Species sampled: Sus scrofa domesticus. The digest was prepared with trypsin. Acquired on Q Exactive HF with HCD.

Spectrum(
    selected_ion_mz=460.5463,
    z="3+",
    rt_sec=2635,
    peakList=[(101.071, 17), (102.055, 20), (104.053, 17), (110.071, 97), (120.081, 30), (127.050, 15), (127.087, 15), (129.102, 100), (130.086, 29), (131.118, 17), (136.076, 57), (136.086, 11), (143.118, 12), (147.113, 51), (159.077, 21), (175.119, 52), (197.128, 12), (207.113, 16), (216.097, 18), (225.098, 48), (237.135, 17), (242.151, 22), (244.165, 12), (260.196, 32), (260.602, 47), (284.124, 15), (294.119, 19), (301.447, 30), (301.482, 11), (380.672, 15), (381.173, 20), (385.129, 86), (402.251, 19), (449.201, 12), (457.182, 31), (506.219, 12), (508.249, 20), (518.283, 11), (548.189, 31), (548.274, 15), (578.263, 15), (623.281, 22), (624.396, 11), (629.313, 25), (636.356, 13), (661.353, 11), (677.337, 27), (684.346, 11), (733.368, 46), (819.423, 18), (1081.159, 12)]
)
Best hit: SHC(cam)YVSQEELK (almost certain, 99%)
PTMs: carbamidomethylation on C3 | Formula: C58H90N16O21S | Error: -1.2 ppm | Explained intensity: 50% | Precursor neutral mass: 1378.617 Da | Order not shown by the fragments: S1-H2, S6-Q7
Fragment matches: [(129.102, "y1-H2O"), (110.071, "immonium H"), (385.129, "b3"), (136.076, "immonium Y"), (147.113, "y1"), (225.098, "b2"), (733.368, "y6"), (260.196, "y2"), (548.189, "b4"), (130.086, "y1-NH3"), (629.313, "y5-NH3"), (102.055, "immonium E"), (101.071, "immonium Q"), (578.263, "y9++"), (518.283, "y4")]